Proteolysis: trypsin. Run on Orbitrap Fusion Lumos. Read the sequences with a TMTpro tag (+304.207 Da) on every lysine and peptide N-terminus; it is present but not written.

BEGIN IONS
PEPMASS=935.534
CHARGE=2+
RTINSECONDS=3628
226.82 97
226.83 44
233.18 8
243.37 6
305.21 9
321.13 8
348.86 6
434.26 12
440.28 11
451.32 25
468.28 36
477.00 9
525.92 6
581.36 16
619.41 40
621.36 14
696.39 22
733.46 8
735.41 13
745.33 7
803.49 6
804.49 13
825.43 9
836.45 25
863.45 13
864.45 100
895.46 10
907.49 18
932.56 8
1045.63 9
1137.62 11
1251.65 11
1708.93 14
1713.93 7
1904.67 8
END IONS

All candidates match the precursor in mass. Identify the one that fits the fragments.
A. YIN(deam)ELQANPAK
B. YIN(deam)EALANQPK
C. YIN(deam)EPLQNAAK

A, namely YIN(deam)ELQANPAK. How many b and y ions does each candidate match? 12 for A, 6 for B and 6 for C.

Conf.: 0.99
Interpreted peaks:
451.32,y1
619.41,y3
733.46,y4
804.49,y5
932.56,y6
1045.63,y7
468.28,b1
581.36,b2
696.39,b3
825.43,b4
1137.62,b7
1251.65,b8
440.28,a1
305.21,whole tag